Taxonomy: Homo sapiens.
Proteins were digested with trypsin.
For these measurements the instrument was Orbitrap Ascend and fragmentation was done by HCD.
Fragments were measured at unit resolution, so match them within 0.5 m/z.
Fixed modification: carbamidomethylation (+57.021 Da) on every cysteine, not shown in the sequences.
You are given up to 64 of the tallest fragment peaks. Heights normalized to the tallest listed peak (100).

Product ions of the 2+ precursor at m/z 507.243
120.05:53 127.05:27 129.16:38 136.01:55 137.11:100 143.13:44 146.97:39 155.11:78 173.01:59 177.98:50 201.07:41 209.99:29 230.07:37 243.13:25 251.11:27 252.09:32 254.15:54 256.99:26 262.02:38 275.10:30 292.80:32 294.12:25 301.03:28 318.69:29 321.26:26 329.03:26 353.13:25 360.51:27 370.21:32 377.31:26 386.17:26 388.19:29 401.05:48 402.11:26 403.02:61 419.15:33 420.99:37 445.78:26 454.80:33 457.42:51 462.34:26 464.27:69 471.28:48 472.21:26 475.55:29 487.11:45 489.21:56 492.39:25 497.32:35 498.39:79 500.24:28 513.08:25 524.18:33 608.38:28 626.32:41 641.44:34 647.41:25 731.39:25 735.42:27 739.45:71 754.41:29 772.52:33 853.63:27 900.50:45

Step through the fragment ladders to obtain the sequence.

The precursor at m/z 507.243, charge 2+, has a neutral mass of 1012.471 Da.

y series, C-terminal residue first, counted from water plus a proton (19.018):
y? 155.11: +136.09 = unidentified residues
y? 254.15: +99.04 = V
y? 497.32: +243.17 = tentatively D + K/Q, or E + N, or G + W, or R + S, order unknown
y? 626.32: +129.00 = E
y? 739.45: +113.13 = L/I
y? 853.63: +114.18 = N
MH+ - last y ion: 159.85 = C(+57.02)

b series, N-terminal end first, starting from the mass of a proton (1.007):
b2 275.10: +274.09 = tentatively C(+57.02) + N, or H + H, order unknown
b3 388.19: +113.09 = L/I

These singly charged ions give only part of the sequence: CNLE<243.17>V<136.09>. I and L are not distinguished.

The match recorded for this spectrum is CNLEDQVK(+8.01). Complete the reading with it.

DQ weighs 243.086, for the gap of 243.17.
K(+8.01) weighs 136.109, for the gap of 136.09.
Its calculated mass is 1012.474 Da, and the precursor gives 1012.471.

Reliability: 99%
Explained peaks: {"137.11": "y1-H2O", "498.39": "precursor-H2O++", "155.11": "y1", "739.45": "y6", "254.15": "y2", "626.32": "y5", "497.32": "y4", "370.21": "y6++ or b3-H2O", "275.10": "b2", "388.19": "b3", "608.38": "y5-H2O", "500.24": "b4-NH3", "853.63": "y7", "256.99": "b2-H2O"}